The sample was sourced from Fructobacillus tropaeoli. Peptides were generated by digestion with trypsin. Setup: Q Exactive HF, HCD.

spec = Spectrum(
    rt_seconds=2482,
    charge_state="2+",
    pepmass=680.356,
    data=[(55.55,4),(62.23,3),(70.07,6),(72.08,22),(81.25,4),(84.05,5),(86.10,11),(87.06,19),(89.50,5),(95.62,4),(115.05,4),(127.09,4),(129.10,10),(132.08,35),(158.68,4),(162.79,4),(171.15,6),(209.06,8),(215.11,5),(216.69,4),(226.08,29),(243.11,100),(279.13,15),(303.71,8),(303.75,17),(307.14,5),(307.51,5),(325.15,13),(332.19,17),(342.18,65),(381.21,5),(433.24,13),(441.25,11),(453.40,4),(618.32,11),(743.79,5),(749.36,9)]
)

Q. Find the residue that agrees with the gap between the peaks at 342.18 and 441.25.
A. Gap: 99.07 | Match: valine (V) | Residue mass: 99.07

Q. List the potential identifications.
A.
1. NQVVVAMGQTGAGK (prob. 0.99)

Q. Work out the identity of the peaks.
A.
332.19	y4
433.24	y5
618.32	y7
749.36	y8
243.11	b2
342.18	b3
441.25	b4
129.10	y1-H2O
226.08	b2-NH3
325.15	b3-NH3
87.06	a1
215.11	a2
72.08	immonium V
84.05	immonium Q-NH3

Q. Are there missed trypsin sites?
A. Missed sites: 0.